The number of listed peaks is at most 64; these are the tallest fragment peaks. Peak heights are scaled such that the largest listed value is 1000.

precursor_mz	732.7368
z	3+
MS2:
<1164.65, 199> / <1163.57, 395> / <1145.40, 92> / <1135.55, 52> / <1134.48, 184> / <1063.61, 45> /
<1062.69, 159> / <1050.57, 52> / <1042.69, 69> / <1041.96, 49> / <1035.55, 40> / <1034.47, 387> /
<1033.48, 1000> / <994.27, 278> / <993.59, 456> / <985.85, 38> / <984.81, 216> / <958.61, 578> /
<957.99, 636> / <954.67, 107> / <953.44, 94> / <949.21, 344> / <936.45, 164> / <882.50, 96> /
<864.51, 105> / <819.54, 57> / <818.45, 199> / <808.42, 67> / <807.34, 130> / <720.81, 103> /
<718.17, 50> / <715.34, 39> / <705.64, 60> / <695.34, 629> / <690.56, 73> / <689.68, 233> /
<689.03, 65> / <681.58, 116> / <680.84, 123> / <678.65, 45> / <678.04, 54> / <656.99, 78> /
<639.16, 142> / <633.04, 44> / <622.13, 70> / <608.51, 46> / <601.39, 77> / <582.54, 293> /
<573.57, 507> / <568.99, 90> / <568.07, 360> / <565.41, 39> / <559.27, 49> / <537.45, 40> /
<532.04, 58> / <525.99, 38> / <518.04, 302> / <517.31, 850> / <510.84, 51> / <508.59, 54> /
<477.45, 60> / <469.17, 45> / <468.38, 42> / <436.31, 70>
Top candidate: LPAPTKPLPFTPEELEFAAK
Match confidence: 99%
Formula: C105H162N22O29; Precursor error: +0.3 ppm; Intensity explained: 60%; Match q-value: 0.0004; Residues whose order the peaks leave open: P4-L8, P9-F10, E14-E16, A18-K20
Fragment matches: 436.31 is y4; 517.31 is y9++; 568.07 is y10++; 582.54 is b11++; 639.16 is y17+++; 680.84 is y12-H2O++; 695.34 is b13++; 807.34 is y7; 808.42 is y7 isotope; 818.45 is b8; 819.54 is b8 isotope; 936.45 is y8; 954.67 is b17++; 957.99 is y17++; 993.59 is y18++; 1033.48 is y9; 1034.47 is y9 isotope; 1041.96 is y19++; 1062.69 is b10; 1063.61 is b10 isotope; 1134.48 is y10; 1135.55 is y10 isotope; 1163.57 is b11; 1164.65 is b11 isotope

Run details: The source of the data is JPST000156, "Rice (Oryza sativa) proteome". Species: Oryza sativa. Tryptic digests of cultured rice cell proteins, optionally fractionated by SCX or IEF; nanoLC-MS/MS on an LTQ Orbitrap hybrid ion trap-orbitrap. Experimental condition: material: undifferentiated cultured cells; extract: tryptic digest. The protein sample was treated with trypsin for digestion. Measurements were performed with LTQ Orbitrap as the instrument. The fragment scans are low resolution (about ±0.5 m/z).